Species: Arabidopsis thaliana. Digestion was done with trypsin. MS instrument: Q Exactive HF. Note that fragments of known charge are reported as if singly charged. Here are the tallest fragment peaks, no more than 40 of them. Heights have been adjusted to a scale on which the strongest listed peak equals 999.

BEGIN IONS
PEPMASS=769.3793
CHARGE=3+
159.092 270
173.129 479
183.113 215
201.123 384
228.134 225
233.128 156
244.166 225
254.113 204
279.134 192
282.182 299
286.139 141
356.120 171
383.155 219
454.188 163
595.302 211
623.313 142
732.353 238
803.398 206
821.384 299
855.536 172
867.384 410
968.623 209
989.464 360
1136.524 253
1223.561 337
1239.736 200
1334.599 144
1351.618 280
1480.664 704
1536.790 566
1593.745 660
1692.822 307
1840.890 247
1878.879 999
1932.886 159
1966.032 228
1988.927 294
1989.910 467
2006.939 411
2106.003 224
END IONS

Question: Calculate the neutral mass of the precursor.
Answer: First m/z − 1.00728, then × 3: 2305.116 Da.

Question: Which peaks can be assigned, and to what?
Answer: 595.302 is y4, 803.398 is y6 +AH, 989.464 is y8 +GE, 1136.524 is y9 +F, 1223.561 is y10 +S, 1351.618 is y11 +Q, 1480.664 is y12 +E, 1593.745 is y13 +I, 1692.822 is y14 +V, 1878.879 is y16 +GE, 2006.939 is y17 +Q, 2106.003 is y18 +V, 201.123 is b2 +VT, 1334.599 is y11-NH3, 1988.927 is y17-H2O, 1989.910 is y17-NH3, 183.113 is b2-H2O, 282.182 is b3-H2O, 173.129 is a2, 228.134 is int. VQ, 286.139 is int. GEV

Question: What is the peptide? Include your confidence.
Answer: VTVQGEVIEQSFGEAHLC(+57.02)FR [0.99]

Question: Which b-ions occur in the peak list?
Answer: b2.